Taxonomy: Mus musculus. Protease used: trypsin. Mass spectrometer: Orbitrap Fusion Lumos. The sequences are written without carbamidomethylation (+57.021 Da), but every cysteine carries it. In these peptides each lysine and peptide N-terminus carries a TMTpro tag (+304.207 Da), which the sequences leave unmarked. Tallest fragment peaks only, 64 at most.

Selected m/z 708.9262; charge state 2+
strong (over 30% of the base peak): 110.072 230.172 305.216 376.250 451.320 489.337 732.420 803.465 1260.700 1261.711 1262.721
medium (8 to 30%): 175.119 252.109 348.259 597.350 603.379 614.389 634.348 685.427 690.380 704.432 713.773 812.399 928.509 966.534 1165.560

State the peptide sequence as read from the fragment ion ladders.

The precursor ion at m/z 708.9262 carries charge 2+, so its neutral mass is 1415.838 Da.

y series, C-terminal residue first, counted from water plus a proton (19.018):
y1 451.320: +432.302 = K(+304.21)
y2 614.389: +163.069 = Y
y3 685.427: +71.038 = A
y5 928.509: +243.082 = a gap that could be D + Q, or E + N, or G + W
Interval from the last y ion to the full peptide (MH+): 488.34 = a gap that could be A + L/I, after taking off the terminal +304.21

Reading from the N-terminal end, the b series starts at a proton (1.007):
b1 376.250: +375.243 = A with the terminal +304.21
b2 489.337: +113.087 = L/I
b3 603.379: +114.042 = N
b4 732.420: +129.041 = E
b5 803.465: +71.045 = A
b6 966.534: +163.069 = Y
From the final b ion to the full peptide (MH+, water subtracted): 432.30 = K(+304.21)

Assigned peptide AINEAYK, theoretical mass 1415.827 Da. Telling L from I takes more than these masses.

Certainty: confident, 99%
Peak identities: cleaved tag 305.216 | a1 348.259 | b1 376.250 | y1 451.320 | b2 489.337 | y2-17 597.350 | b3 603.379 | y2 614.389 | y3 685.427 | a4 704.432 | b4 732.420 | b5 803.465 | y5 928.509 | b6 966.534